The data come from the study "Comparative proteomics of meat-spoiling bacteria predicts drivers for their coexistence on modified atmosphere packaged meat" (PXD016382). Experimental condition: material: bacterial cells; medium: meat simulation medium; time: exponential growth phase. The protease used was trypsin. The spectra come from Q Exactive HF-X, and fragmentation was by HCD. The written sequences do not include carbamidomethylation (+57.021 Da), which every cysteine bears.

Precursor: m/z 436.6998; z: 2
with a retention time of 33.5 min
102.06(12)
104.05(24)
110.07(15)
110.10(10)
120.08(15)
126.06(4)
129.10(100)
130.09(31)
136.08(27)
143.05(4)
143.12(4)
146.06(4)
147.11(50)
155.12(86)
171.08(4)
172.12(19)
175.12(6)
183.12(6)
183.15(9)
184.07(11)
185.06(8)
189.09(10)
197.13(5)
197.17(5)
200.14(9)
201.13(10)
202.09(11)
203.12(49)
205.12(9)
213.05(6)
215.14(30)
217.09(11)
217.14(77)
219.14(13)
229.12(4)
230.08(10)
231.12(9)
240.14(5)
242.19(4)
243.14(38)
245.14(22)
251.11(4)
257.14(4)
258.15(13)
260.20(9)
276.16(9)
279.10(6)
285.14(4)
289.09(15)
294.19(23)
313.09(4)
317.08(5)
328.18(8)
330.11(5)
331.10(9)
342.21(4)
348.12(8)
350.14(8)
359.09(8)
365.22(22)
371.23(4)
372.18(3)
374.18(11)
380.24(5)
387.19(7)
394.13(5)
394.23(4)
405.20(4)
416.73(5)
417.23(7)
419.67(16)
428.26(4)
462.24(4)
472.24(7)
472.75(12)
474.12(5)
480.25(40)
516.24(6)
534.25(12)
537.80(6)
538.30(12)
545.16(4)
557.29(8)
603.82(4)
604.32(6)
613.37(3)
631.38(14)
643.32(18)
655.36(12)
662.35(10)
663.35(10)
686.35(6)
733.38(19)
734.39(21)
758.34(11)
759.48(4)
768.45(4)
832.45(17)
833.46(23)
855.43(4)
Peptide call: NDYDAFK
Confidence: almost certain
Runners-up: nothing close
Mods: none; Calculated monoisotopic mass: 871.3712 Da; Precursor mass error: +15.9 ppm; Bonds covered: 6 of 6
Assigned peaks:
120.08	imm F
129.10	y1-H2O
130.09	y1-NH3
136.08	imm Y
147.11	y1
202.09	a2
213.05	b2-NH3
230.08	b2
294.19	y2
350.14	int. YDA
365.22	y3
462.24	y4-H2O
480.25	y4
643.32	y5
758.34	y6
Likely interfering peptide: VMIEVAKEEEK, 3+, precursor 435.57. Ions: b2 231.12, y2 276.16, y3 405.20, y4 534.25, y5 662.35, y6 733.38, y7 832.45